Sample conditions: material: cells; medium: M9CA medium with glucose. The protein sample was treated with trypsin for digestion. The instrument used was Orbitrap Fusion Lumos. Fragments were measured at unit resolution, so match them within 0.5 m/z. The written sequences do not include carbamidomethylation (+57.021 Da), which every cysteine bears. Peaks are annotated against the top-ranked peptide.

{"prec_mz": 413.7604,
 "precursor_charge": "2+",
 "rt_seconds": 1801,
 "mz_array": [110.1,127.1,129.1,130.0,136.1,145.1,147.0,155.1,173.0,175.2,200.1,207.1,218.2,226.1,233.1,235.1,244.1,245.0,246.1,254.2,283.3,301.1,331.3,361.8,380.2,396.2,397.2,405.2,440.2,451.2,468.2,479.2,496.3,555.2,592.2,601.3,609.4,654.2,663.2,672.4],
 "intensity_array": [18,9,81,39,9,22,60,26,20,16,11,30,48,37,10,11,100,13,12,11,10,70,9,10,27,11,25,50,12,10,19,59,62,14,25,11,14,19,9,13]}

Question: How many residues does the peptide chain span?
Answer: Its length is 8 residues.

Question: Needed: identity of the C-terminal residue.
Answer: K (lysine).

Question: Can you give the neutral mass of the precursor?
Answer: Evaluating 2 × (m/z − 1.00728) gives 825.506 Da.

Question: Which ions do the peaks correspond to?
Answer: y1-H2O (129.1), y6 2+ (301.1), b5 (496.3), y1 (147.0), y2 (218.2), b2 (226.1), b4-NH3 (380.2), b1 (155.1), b6-NH3 (592.2), b4 (397.2), a5 (468.2), b6 (609.4), y7 (672.4), y2-H2O (200.1), y6 (601.3), a1 (127.1), y3 (331.3)

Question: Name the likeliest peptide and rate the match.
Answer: [Delta:H(2)C(2)]-KAGNVIAK
Est. probability: 0.90